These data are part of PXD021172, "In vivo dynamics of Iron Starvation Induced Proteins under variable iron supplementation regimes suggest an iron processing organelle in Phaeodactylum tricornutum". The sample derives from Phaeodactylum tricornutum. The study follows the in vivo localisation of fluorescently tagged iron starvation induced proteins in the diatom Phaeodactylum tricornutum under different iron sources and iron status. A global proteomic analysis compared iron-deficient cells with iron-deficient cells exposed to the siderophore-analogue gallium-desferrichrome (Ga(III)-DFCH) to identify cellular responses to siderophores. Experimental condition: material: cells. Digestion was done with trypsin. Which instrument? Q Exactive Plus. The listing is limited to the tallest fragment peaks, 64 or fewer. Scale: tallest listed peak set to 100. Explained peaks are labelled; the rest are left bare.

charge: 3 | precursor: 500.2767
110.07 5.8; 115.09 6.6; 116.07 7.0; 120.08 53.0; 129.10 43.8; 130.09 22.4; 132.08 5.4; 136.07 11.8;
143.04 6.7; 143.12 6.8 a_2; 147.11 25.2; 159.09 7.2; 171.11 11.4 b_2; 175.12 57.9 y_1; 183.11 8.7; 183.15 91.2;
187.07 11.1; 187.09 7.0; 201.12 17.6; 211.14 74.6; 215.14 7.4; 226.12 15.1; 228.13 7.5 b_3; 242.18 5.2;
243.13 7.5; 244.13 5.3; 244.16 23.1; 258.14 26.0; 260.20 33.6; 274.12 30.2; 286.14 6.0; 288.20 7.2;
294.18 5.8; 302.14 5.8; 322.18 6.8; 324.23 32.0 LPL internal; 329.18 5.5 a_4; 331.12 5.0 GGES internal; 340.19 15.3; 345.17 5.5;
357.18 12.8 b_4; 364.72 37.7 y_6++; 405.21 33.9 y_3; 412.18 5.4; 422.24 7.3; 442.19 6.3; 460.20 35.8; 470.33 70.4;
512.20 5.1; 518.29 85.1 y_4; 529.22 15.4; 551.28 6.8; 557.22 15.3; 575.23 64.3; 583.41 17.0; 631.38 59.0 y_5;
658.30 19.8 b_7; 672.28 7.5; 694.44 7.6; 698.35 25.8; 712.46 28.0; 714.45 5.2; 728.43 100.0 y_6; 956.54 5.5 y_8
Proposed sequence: LGGESVDLPLLTER
Posterior probability: 99%
Also possible: none
Elemental formula: C65H111N17O23 | Calculated mass: 1497.8039 Da | Explained intensity: 34% | Cleavages seen: 10 of 13 | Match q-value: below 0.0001 | Protein match: ATP synthase gamma chain, chloroplastic (ATPC, Q41075)